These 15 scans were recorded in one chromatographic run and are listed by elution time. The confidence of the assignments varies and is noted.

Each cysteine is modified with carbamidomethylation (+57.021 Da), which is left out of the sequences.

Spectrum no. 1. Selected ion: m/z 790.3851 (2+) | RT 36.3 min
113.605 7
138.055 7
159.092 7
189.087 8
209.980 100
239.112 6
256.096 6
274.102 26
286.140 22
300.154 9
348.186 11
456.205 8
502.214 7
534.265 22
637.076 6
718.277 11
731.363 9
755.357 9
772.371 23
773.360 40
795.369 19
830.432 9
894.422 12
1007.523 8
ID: TGDIDALVSAM[Oxidation]NGATK (confidence 0.90)
Fragment matches: b3-H2O at 256.096 | b3 at 274.102 | internal-GDI at 286.140 | internal-IDA at 300.154 | b5 at 502.214 | y15-NH3++ at 731.363 | y8 at 795.369 | y9-CH4SO at 830.432 | y9 at 894.422 | y10 at 1007.523

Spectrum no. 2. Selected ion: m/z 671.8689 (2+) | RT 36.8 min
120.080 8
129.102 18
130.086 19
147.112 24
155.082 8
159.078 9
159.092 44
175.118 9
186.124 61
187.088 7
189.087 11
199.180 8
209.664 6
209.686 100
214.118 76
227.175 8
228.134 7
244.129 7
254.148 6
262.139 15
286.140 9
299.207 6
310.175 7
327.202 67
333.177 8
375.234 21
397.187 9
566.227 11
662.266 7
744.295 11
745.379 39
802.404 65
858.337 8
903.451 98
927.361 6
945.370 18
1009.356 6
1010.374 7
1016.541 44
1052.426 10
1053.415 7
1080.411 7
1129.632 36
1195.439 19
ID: NVLLTGPSADSIR (confidence 0.99)
Fragment matches: internal-GP at 155.082 | internal-TG at 159.078 | y1 at 175.118 | a2 at 186.124 | internal-LL-CO at 199.180 | b2 at 214.118 | internal-LL at 227.175 | a3 at 299.207 | b3-NH3 at 310.175 | b3 at 327.202 | y3 at 375.234 | y7 at 745.379 | y8 at 802.404 | y9 at 903.451 | y10 at 1016.541

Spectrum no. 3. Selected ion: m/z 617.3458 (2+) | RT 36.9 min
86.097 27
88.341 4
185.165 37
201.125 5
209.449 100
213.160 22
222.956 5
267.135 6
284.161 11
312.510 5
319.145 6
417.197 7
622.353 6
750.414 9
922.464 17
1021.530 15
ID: IVVGDGAGAVTFK (confidence 0.90)
Fragment matches: imm L/I at 86.097 | a2 at 185.165 | internal-VT at 201.125 | b2 at 213.160 | y6 at 622.353 | y8 at 750.414 | y10 at 922.464 | y11 at 1021.530

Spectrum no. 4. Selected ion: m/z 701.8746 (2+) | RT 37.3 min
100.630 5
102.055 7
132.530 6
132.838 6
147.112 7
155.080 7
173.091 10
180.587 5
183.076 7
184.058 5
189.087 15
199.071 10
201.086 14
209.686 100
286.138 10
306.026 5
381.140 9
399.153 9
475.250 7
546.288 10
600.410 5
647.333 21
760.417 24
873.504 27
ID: EAESLLITAEAQK (confidence 0.99)
Fragment matches: a1 at 102.055 | y1 at 147.112 | a2 at 173.091 | b2-H2O at 183.076 | b2 at 201.086 | b4-H2O at 399.153 | y4 at 475.250 | y5 at 546.288 | y6 at 647.333 | y7 at 760.417 | y8 at 873.504

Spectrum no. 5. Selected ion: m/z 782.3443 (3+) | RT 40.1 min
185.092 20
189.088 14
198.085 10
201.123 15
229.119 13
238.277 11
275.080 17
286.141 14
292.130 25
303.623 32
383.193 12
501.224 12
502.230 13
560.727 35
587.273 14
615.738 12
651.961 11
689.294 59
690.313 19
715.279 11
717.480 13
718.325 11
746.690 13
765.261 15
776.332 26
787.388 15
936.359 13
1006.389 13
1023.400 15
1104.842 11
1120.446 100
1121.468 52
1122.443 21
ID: GTGEFLTVEYQPSCSPNCNGK (confidence 0.90)
Fragment matches: internal-PS at 185.092 | b3-H2O at 198.085 | internal-TV at 201.123 | internal-VE at 229.119 | internal-NC at 275.080 | internal-YQ at 292.130 | y10++ at 560.727 | b6-H2O at 587.273 | y6 at 689.294 | y7 at 776.332 | b8-H2O at 787.388 | y8 at 936.359 | y9 at 1023.400 | y10 at 1120.446

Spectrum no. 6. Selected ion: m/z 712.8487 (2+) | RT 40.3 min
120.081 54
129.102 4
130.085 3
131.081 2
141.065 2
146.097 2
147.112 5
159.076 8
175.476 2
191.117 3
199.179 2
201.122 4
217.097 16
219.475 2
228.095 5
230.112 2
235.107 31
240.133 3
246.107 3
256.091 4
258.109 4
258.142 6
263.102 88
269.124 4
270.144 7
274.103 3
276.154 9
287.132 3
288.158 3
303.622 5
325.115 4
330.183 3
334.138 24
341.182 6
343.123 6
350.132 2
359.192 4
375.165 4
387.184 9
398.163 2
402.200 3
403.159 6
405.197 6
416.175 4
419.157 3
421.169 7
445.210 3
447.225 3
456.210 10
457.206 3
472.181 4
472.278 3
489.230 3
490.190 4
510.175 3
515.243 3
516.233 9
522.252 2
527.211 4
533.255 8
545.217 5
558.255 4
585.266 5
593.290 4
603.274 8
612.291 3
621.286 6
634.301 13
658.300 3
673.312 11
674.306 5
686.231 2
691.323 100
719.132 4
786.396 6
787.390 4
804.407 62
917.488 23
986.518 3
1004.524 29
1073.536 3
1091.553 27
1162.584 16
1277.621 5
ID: FDASSLIGTQEEK (confidence 0.99)
Fragment matches: imm F at 120.081 | y1-H2O at 129.102 | y1-NH3 at 130.085 | internal-AS-CO at 131.081 | internal-AS-H2O at 141.065 | y1 at 147.112 | internal-AS at 159.076 | internal-SL at 201.122 | internal-ASS-H2O at 228.095 | internal-TQ at 230.112 | a2 at 235.107 | internal-ASS at 246.107 | internal-DAS-H2O at 256.091 | internal-QE at 258.109 | y2-H2O at 258.142 | b2 at 263.102 | internal-GTQ-H2O at 269.124 | internal-DAS at 274.103 | y2 at 276.154 | internal-GTQ at 287.132 | b3 at 334.138 | internal-ASSL at 359.192 | y3-H2O at 387.184 | b4-H2O at 403.159 | y3 at 405.197 | internal-GTQE at 416.175 | b4 at 421.169 | b5-H2O at 490.190 | y4-H2O at 515.243 | y4-NH3 at 516.233 | y4 at 533.255 | a6 at 593.290 | b6-H2O at 603.274 | b6 at 621.286 | y5 at 634.301 | y6-H2O at 673.312 | y6 at 691.323 | y7-H2O at 786.396 | y7 at 804.407 | y8 at 917.488 | y9-H2O at 986.518 | y9 at 1004.524 | y10-H2O at 1073.536 | y10 at 1091.553 | y11 at 1162.584 | y12 at 1277.621

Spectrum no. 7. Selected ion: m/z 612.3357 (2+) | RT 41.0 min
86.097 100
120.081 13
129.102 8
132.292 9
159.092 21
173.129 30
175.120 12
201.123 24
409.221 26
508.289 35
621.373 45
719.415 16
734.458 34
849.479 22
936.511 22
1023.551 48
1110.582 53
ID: ISSSDILVAYR (confidence 0.99)
Fragment matches: imm L/I at 86.097 | a2 at 173.129 | y1 at 175.120 | b2 at 201.123 | y3 at 409.221 | y4 at 508.289 | y5 at 621.373 | y6 at 734.458 | y7 at 849.479 | y8 at 936.511 | y9 at 1023.551 | y10 at 1110.582

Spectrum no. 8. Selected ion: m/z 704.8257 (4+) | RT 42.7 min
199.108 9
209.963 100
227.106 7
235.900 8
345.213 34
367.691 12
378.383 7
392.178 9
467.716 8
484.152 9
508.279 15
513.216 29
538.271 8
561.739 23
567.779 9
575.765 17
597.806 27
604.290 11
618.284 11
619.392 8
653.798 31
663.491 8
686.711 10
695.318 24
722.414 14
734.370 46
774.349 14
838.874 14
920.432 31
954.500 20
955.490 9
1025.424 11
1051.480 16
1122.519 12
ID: RIDHDNCNPIATWTAMGEPEYPTK (confidence 0.90)
Fragment matches: internal-PT at 199.108 | y3 at 345.213 | y6++ at 367.691 | y4 at 508.279 | b8++ at 513.216 | b9++ at 561.739 | b10++ at 618.284 | b11++ at 653.798 | b12-H2O++ at 695.318 | y6 at 734.370 | b14-H2O++ at 838.874 | y8 at 920.432 | b8 at 1025.424 | y9 at 1051.480 | y10 at 1122.519

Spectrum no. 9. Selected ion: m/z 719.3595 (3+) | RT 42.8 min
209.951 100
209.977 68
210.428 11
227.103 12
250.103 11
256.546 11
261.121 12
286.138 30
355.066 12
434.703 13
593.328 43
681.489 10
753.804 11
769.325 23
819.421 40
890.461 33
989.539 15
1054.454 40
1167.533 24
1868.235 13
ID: HWTSEQVADLVAPEPYVSK (confidence 0.90)
Fragment matches: internal-PE at 227.103 | internal-PY at 261.121 | internal-VAD at 286.138 | b7++ at 434.703 | y5 at 593.328 | b6 at 769.325 | y7 at 819.421 | y8 at 890.461 | y9 at 989.539 | b9 at 1054.454 | b10 at 1167.533

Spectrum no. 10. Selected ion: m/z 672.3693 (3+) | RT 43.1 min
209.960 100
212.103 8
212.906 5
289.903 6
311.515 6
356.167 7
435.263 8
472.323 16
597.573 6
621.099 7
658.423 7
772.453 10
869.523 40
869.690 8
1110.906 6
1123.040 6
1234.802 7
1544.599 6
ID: LTLSQNAPSYAPNSVIIAR (confidence 0.60)
Fragment matches: y8++ at 435.263 | y4 at 472.323 | y6 at 658.423 | y8 at 869.523

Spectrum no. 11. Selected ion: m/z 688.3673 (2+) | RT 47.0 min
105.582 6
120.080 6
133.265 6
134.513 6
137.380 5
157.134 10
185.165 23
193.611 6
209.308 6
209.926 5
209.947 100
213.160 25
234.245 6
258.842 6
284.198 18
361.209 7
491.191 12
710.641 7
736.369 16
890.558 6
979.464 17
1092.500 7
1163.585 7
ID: VLAINEPFMDVK (confidence 0.90)
Fragment matches: imm F at 120.080 | a2 at 185.165 | b2 at 213.160 | b3 at 284.198 | y3 at 361.209 | y6 at 736.369 | y8 at 979.464 | y10 at 1163.585

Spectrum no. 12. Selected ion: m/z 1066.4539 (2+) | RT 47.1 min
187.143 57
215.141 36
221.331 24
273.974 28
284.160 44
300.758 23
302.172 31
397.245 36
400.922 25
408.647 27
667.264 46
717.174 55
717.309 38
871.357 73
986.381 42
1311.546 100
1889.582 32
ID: TLSIMDCPEVDGFDTCSGK (confidence 0.90)
Fragment matches: a2 at 187.143 | b2 at 215.141 | b3-H2O at 284.160 | b3 at 302.172 | b4-H2O at 397.245 | y6 at 667.264 | y8 at 871.357 | y9 at 986.381 | y12 at 1311.546

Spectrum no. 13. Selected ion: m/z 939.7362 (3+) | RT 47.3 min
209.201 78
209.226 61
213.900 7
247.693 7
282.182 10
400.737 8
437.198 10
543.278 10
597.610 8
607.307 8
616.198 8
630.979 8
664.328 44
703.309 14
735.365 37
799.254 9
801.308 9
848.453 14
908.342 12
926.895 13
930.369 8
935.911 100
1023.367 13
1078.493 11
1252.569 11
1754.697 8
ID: GGETCNSLQPPYTCSSDDLAGGIMMR (confidence 0.90)
Fragment matches: y3 at 437.198 | y5 at 607.307 | y6 at 664.328 | y7 at 735.365 | y8 at 848.453 | b9-NH3 at 930.369 | y17++ at 935.911 | y10 at 1078.493 | y12 at 1252.569

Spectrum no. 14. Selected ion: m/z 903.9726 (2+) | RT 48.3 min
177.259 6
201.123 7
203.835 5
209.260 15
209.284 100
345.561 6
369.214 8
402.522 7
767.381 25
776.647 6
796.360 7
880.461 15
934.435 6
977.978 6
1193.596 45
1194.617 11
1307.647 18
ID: ISISVNPTDIPQYGFR (confidence 0.90)
Fragment matches: b2 at 201.123 | y6 at 767.381 | y7 at 880.461 | y10 at 1193.596 | y11 at 1307.647

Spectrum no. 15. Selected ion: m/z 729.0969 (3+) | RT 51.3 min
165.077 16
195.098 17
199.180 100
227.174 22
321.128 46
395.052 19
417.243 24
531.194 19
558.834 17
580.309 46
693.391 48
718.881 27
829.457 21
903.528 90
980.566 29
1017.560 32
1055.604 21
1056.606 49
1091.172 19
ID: LIGAGKPTLGFLNPLLYQAAK (confidence 0.90)
Fragment matches: a2 at 199.180 | b2 at 227.174 | y4 at 417.243 | y5 at 580.309 | y6 at 693.391 | y8 at 903.528 | y9 at 1017.560 | b11 at 1055.604

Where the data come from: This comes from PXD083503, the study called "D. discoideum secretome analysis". organism=Dictyostelium discoideum. The study asks which proteins starved Dictyostelium discoideum amoebae secrete, to list candidate bacteriolytic effectors acting against Pseudomonas aeruginosa. Secreted proteins from a cell-free supernatant of starved cells were identified by LC-MS/MS in a single run. Sample details: material: culture supernatant (secretome); treatment: starvation; time: 6 h; medium: phosphate buffer-sorbitol with 100 µM CaCl2. Protease: trypsin. Source instrument: Q Exactive.